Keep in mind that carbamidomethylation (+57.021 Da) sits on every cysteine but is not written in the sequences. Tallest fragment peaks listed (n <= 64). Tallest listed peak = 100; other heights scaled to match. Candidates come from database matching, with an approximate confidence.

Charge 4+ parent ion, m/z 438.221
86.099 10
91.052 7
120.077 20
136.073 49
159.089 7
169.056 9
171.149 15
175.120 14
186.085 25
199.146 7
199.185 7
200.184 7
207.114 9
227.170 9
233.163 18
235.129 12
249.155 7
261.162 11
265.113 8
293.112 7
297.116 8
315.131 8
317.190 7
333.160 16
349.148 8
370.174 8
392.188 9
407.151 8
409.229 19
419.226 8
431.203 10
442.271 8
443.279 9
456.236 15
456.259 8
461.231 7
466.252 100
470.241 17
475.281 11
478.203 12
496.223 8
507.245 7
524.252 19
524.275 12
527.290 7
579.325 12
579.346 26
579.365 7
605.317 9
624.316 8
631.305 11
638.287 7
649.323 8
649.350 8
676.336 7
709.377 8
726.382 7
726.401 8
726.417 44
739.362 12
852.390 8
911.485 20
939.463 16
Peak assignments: [(175.120, "y1"), (409.229, "y3"), (466.252, "y4"), (579.346, "y5"), (726.401, "y6"), (911.485, "y8"), (199.146, "b2"), (676.336, "b6"), (709.377, "y6-NH3"), (419.226, "y7-NH3++"), (171.149, "a2"), (315.131, "internal-ENA"), (333.160, "internal-GQF"), (496.223, "internal-YGQF"), (86.099, "imm L/I"), (136.073, "imm Y")]
Best match: VVYENAYGQFIGPHR
P(correct): 99%
Mods: none
Elemental formula: C81H116N22O22
Taxon: Homo sapiens
Neutral mass: 1748.855 Da
Order not shown by the fragments: Y3-A6, G8-Q9, P13-H14

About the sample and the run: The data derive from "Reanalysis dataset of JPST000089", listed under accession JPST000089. Sample species: Homo sapiens. Experimental condition: strain: TIG-120; material: dermal fibroblast cells. The sample was digested using trypsin. The experiment used TripleTOF 5600 as its mass spectrometer.